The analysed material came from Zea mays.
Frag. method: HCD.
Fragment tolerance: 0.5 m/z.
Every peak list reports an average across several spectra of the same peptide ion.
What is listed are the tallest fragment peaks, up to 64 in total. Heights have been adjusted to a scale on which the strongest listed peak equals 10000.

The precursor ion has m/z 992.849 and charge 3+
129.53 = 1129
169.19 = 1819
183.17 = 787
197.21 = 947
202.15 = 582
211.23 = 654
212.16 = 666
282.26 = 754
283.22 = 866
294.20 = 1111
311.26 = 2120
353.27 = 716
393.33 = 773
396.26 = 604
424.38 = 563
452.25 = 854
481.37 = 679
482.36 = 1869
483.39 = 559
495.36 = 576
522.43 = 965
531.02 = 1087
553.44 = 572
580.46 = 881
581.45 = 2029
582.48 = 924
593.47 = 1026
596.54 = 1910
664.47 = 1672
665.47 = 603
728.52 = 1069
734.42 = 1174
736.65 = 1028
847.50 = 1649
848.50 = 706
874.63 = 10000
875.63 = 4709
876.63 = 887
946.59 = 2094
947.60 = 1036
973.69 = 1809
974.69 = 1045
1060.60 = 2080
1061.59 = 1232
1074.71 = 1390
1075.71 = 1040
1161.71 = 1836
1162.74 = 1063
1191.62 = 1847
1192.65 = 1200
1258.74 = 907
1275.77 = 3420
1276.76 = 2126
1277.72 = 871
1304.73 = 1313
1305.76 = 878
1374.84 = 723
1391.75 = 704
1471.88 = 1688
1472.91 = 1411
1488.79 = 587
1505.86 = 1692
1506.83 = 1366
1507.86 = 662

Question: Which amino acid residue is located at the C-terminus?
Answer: Lysine, i.e. K.

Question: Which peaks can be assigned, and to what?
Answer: {"y2 +FK": 294.20, "y3 +V": 393.33, "y3(2+)": 197.21, "y4 +E": 522.43, "y5 +A": 593.47, "y6 +A": 664.47, "y8 +PI": 874.63, "y9 +V": 973.69, "y10 +T": 1074.71, "y11 +S": 1161.71, "y11(2+)": 581.45, "y12 +N": 1275.77, "y13 +V": 1374.84, "y14 +P": 1471.88, "y14(2+)": 736.65, "b3 +KYC[Carbamidomethyl]": 452.25, "b6 +PNA": 734.42, "b7 +L": 847.50, "b8 +V": 946.59, "b9 +N": 1060.60, "b9(2+)": 531.02, "b10 +M": 1191.62, "b10(2+)": 596.54, "b11 +I": 1304.73, "b12 +S": 1391.75, "b13 +N": 1505.86, "y12-NH3": 1258.74, "b13-NH3": 1488.79, "y6 M+1": 665.47, "b7 M+1": 848.50, "y8 M+1": 875.63, "b8 M+1": 947.60, "y9 M+1": 974.69, "b9 M+1": 1061.59, "y10 M+1": 1075.71, "y11 M+1": 1162.74, "b11 M+1": 1305.76, "y14 M+1": 1472.91, "b13 M+1": 1506.83}

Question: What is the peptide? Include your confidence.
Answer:
1. KYC[Carbamidomethyl]PNALVNMISNPVNSTVPIAAEVFK, firm, 99%